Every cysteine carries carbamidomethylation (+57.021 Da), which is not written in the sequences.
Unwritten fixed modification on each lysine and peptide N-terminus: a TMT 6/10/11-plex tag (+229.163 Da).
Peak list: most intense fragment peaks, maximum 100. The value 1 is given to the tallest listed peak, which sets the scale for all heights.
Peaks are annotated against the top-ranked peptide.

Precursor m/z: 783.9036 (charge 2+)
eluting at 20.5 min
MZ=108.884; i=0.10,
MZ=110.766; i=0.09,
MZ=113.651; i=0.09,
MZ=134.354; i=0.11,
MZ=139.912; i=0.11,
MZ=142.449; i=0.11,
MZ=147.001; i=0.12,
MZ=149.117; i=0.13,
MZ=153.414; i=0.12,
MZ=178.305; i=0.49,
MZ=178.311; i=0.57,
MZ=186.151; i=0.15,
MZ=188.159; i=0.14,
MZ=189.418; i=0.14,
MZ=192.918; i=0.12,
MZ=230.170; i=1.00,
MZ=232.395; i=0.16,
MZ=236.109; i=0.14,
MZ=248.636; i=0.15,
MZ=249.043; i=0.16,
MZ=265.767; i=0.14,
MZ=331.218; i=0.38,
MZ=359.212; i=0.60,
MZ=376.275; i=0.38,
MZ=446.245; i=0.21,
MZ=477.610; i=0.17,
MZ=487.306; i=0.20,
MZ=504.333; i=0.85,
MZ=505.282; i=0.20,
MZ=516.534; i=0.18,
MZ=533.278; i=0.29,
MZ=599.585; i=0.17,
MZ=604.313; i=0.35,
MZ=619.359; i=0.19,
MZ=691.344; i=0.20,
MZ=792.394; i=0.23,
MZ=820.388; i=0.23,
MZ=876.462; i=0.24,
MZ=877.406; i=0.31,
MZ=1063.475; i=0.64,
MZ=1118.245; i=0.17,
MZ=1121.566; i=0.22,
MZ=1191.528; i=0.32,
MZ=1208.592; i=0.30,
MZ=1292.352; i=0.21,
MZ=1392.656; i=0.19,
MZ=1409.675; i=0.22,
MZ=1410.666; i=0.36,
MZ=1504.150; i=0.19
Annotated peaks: 230.170 -> whole tag | 504.333 -> y2 | 1063.475 -> b9 | 359.212 -> b1 | 331.218 -> a1 | 376.275 -> y1 | 604.313 -> b4 | 1191.528 -> b10 | 877.406 -> b7 | 1208.592 -> y10 | 533.278 -> b3 | 876.462 -> y6 | 820.388 -> b6 | 792.394 -> a6 | 1121.566 -> y9 | 446.245 -> b2 | 691.344 -> b5 | 505.282 -> a3 | 487.306 -> y2-NH3 | 619.359 -> y3
Candidates, best first:
* ESSASEGADQK, almost certain
Modifications: only the fixed ones
Chemical formula: C58[13C]8H109N15[15N]2O26
Theoretical neutral mass: 1565.7939 Da
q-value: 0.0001
Precursor neutral mass: 1565.793 Da
Order not fixed by the main ion series: none

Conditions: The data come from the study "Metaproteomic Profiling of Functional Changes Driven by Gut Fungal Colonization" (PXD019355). Sample from Mus musculus. Sample details: material: jejunal tissue. Cleavage enzyme: trypsin. These are HCD spectra acquired on Orbitrap Fusion Lumos.